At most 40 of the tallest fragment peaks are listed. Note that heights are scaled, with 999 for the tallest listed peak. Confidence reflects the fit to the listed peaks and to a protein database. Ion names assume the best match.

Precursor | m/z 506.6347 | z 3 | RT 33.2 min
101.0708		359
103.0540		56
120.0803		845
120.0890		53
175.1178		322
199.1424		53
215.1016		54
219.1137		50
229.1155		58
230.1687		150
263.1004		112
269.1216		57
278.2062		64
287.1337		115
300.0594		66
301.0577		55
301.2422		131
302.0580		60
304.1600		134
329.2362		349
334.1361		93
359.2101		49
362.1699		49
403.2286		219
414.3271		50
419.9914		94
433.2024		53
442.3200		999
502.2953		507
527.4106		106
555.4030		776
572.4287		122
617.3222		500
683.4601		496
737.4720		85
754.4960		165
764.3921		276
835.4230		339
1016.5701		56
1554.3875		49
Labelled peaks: [(175.1178, "y1 +R"), (304.1600, "y2 +E"), (403.2286, "y3 +V"), (502.2953, "y4 +V"), (617.3222, "y5 +D"), (764.3921, "y6 +F"), (835.4230, "y7 +A"), (329.2362, "b1 +[TMT6plex]-V"), (442.3200, "b2 +L"), (555.4030, "b3 +L"), (683.4601, "b4 +Q"), (754.4960, "b5 +A"), (287.1337, "y2-NH3"), (737.4720, "b5-NH3"), (301.2422, "a1"), (414.3271, "a2"), (527.4106, "a3"), (199.1424, "internal VV"), (215.1016, "internal DV"), (229.1155, "internal VE"), (263.1004, "internal FD"), (334.1361, "internal AFD"), (362.1699, "internal FDV"), (433.2024, "internal AFDV"), (101.0708, "imm. Q"), (120.0803, "imm. F"), (230.1687, "intact tag")]
Call: [TMT6plex]-VLLQAFDVVER [99%]
Calculated mass: 1516.8816 Da | Mass error: +0.4 ppm | Matched intensity: 90% | Order taken from the database: none

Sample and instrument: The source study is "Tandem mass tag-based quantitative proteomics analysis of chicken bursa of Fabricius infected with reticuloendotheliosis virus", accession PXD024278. The sample originates from Gallus gallus. Experimental condition: strain: specific-pathogen-free chicken; material: bursa of Fabricius; fraction: 8. The digesting enzyme was trypsin. Instrument and fragmentation method: Q Exactive Plus, HCD.